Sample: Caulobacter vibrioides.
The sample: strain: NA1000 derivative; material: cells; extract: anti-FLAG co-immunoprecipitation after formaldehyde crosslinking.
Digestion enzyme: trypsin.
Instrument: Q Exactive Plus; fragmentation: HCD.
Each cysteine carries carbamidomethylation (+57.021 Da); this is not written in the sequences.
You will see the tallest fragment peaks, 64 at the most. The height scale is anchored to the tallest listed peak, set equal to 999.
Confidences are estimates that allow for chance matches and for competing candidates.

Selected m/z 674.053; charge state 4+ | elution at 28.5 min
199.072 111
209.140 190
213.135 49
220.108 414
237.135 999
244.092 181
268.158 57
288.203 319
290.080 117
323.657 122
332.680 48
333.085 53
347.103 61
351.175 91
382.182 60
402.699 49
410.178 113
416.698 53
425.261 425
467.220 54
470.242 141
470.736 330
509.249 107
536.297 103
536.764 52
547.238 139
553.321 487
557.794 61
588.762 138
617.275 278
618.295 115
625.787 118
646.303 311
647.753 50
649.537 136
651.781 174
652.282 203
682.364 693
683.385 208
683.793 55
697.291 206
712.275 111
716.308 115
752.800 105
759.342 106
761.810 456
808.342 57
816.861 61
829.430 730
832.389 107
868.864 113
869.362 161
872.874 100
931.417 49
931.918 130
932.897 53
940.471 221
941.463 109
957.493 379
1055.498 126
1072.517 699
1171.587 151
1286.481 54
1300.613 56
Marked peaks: b2 at 237.135, y6 at 829.430, y8 at 1072.517, y5 at 682.364, y4 at 553.321, b13++ at 761.810, y3 at 425.261, y7 at 957.493, y7-NH3++ at 470.736, y2 at 288.203, b6 at 646.303, b11++ at 617.275, y7-NH3 at 940.471, b12++ at 697.291, a2 at 209.140, int QD at 244.092, b15++ isotope at 869.362, y9 at 1171.587, y7-H2O++ at 470.242, b10++ at 588.762, y8-NH3 at 1055.498, b6++ at 323.657, int CE at 290.080, b15++ at 868.864, int HNTG at 410.178, b5 at 509.249, b7 at 832.389, y12++ at 759.342, b13-H2O++ at 752.800, y4-NH3 at 536.297, b3 at 351.175, int GCE at 347.103, y13++ at 816.861, y13-NH3++ at 808.342, y10 at 1300.613, b8++ at 467.220, b16++ at 932.897, b7++ at 416.698, int DGC at 333.085, y8++ at 536.764, y3++ at 213.135, y15++ at 931.417, y5-H2O++ at 332.680
ID: VHNTGHWTQDGCEVDQFEQHIR - 0.99
PTMs: only the fixed ones
Chemical formula: C114H165N37O38S
Calculated monoisotopic mass: 2692.1837 Da
Share of listed intensity explained: 78%
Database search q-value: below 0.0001
Neutral mass: 2692.183 Da
Residues the ladder does not order: V1-H2, T4-G5, I21-R22